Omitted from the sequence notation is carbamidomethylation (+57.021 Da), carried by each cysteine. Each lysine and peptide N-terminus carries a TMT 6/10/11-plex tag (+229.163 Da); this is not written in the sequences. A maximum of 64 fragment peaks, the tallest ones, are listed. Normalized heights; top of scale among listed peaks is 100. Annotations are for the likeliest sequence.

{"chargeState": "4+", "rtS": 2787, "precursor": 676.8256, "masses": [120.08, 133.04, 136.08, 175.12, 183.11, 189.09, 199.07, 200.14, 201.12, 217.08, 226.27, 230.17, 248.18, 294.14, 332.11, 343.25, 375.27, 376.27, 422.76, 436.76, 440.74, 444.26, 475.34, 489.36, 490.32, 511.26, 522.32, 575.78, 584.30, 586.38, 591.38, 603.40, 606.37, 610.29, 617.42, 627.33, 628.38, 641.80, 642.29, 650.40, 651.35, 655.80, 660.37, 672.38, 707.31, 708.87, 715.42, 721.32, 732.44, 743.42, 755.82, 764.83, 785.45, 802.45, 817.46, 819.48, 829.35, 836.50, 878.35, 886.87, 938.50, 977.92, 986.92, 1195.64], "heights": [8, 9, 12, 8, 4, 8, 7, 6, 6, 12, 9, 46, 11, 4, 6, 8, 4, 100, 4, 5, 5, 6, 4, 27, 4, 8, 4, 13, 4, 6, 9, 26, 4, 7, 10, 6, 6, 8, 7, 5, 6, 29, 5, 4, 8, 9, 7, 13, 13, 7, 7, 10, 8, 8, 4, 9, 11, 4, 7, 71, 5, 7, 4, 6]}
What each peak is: 376.27: y1 +K | 489.36: y2 +I | 603.40: y3 +N | 732.44: y4 +E | 819.48: y5 +S | 444.26: b2 +VD | 511.26: b6++ | 575.78: b7++ +E | 655.80: b8++ +C | 721.32: b9++ +M | 764.83: b10++ +S | 829.35: b11++ +E | 886.87: b12++ +D | 986.92: b14++ +LS | 586.38: y3-NH3 | 715.42: y4-NH3 | 802.45: y5-NH3 | 755.82: b10-H2O++ | 878.35: b12-NH3++ | 977.92: b14-H2O++ | 183.11: int. LS-H2O | 189.09: int. SE-CO | 199.07: int. SE-H2O | 201.12: int. LS | 217.08: int. SE | 332.11: int. SED | 133.04: immonium C(cam) | 136.08: immonium Y | 230.17: tag ion
Sequence: VDREYEECMSEDLSENIK (confidence 0.99)
Chemical formula: C107[13C]8H184N26[15N]2O42S2
Precursor error: -1.5 ppm
Backbone bonds with an ion: 13 of 17
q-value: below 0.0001
From protein: Kinetochore protein NDC80 homolog (NDC80, O14777)
Taxon: Homo sapiens
Observed mass: 2703.273 Da
Order not fixed by the main ion series: V1-D2, R3-E6

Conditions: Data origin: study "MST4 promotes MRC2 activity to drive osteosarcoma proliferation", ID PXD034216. The sample was obtained from Homo sapiens. Experimental condition: strain: SaOS-2; material: osteosarcoma cells; tmt mix: MST4 overexpression and empty vector control, three replicates each. Proteins were digested with trypsin. Spectra from Orbitrap Fusion, fragmentation method HCD.